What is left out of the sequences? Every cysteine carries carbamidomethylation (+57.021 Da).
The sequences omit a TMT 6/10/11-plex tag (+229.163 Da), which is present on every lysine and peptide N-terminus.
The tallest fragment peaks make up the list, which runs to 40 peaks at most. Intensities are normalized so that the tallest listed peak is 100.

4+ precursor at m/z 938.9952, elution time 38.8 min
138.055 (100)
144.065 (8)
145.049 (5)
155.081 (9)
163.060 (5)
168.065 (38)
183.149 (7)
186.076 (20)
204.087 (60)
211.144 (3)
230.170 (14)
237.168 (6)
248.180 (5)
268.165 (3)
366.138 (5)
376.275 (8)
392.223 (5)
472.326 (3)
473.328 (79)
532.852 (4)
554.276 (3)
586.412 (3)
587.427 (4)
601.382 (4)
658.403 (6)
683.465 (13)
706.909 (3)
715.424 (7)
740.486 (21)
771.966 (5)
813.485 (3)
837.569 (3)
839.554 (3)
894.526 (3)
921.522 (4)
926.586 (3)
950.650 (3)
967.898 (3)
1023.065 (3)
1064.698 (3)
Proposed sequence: no confident match

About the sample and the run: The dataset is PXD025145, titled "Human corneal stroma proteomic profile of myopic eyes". The sample was prepared from Homo sapiens. The sample: run type: fraction series; material: corneal stroma tissue (surgical lenticule); clinical group: myopia; tmt channels: low myopia (3 pools) and high myopia (3 pools); fraction: fraction 14. The protein sample was treated with trypsin for digestion. Run on Q Exactive, fragmented with HCD.